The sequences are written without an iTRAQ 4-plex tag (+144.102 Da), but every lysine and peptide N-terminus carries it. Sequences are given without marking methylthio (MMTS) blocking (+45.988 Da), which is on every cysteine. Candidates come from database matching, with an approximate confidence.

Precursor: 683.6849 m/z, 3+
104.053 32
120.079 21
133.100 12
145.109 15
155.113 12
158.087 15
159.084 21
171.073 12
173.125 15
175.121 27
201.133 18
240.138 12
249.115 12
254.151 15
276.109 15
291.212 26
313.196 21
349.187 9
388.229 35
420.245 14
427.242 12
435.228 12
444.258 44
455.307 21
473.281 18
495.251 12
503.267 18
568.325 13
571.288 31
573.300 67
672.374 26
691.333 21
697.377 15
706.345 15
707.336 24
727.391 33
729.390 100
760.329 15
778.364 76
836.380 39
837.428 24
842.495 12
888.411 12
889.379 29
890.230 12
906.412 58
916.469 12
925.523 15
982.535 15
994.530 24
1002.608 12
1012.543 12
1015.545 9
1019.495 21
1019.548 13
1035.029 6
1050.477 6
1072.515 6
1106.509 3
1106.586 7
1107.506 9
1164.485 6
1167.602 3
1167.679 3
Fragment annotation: b6+ 729.390; y7+ 778.364; b4+ 573.300; y8+ 906.412; b3+ 444.258; y3+ 388.229; immonium M 104.053; y8-NH3+ 889.379; y1+ 175.121; b5+ 672.374; y9+ 1019.495; y6+ 691.333; y4+ 503.267; b8-H2O+ 925.523; cleaved tag 145.109; y7-H2O+ 760.329; y8-H2O+ 888.411; b9-H2O+ 1012.543; y10+ 1106.509
Top hit: GLEEVGLTSLQSGMDNVR
Confidence: 99%
Mods: only the fixed ones
Elemental formula: C82[13C]3H145N24[15N]O31S
Monoisotopic mass: 2048.0330 Da
Precursor mass error: -0.1 ppm
Matched intensity: 48%
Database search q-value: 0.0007
Source protein: Ferredoxin--nitrite reductase, chloroplastic (COLO4_32650, A0A1R3GYZ6)
Stretches of unproven order: G1-E3, L7-T8, G13-M14, N16-V17

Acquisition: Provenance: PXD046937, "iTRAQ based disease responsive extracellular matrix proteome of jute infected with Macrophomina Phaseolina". Taxonomy: Corchorus olitorius. Recorded for this sample: run type: fraction series; material: seedling extracellular matrix; extract: CaCl2-extracted cell wall proteins; itraq mix: uninfected control (114), Macrophomina phaseolina infected 24 h (115), 48 h (116), 96 h (117); fraction: SCX fraction 4. Digested with trypsin. Which instrument? TripleTOF 6600.